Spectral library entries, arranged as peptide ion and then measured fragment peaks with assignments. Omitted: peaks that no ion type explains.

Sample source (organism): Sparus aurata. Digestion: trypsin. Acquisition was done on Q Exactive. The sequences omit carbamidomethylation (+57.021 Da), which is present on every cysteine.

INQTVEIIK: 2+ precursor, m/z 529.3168
74.060[3.5] "Imm-T",
84.045[11.4] "Imm-E-H2O",
84.081[20.7] "Imm-K-NH3",
86.097[100.0] "Imm-L/I",
87.055[3.8] "Imm-N",
101.071[12.4] "Imm-Q",
102.055[10.9] "Imm-E",
129.102[28.2] "y1-H2O",
130.086[12.2] "y1-NH3",
147.112[22.5] "y1",
200.138[4.4] "a2",
211.107[5.2] "b2-NH3",
228.133[6.9] "b2",
260.195[5.6] "y2",
373.278[2.8] "y3",
502.321[3.4] "y4",
601.388[4.5] "y5",
702.433[7.2] "y6",
830.491[4.4] "y7",
944.532[5.0] "y8"
Confidence in the match: 99%